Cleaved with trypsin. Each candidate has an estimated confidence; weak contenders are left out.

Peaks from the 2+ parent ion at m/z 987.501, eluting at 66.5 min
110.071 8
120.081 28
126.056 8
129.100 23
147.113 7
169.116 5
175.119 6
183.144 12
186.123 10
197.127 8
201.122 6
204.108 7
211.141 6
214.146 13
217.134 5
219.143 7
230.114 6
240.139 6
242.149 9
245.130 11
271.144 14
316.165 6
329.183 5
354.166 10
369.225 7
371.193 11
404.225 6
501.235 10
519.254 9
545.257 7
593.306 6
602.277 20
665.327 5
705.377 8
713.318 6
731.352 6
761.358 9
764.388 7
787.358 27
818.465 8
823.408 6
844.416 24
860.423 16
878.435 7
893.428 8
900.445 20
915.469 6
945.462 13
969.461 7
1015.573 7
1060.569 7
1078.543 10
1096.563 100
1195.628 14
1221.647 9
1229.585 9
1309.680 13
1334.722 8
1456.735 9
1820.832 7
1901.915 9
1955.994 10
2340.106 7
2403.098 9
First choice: QLEFFNVPVLGQGPDEGK
Reliability: 99%
Modified residues: none | Explained intensity: 50% | Bonds covered: 11 of 17 | Order not fixed by the main ion series: Q1-L2, P8-V9, G11-Q12, P14-G17
Annotated peaks: 147.113 [y1 +K], 545.257 [y5], 602.277 [y6 +G], 787.358 [y8 +GQ], 900.445 [y9 +L], 1096.563 [y11 +PV], 1195.628 [y12 +V], 1309.680 [y13 +N], 1456.735 [y14 +F], 242.149 [b2 +QL], 371.193 [b3 +E], 665.327 [b5 +FF], 878.435 [b7 +NV], 186.123 [y2-H2O], 713.318 [y7-NH3], 1078.543 [y11-H2O], 354.166 [b3-NH3], 501.235 [b4-NH3], 761.358 [b6-H2O], 860.423 [b7-H2O], 197.127 [int. VP], 120.081 [imm F]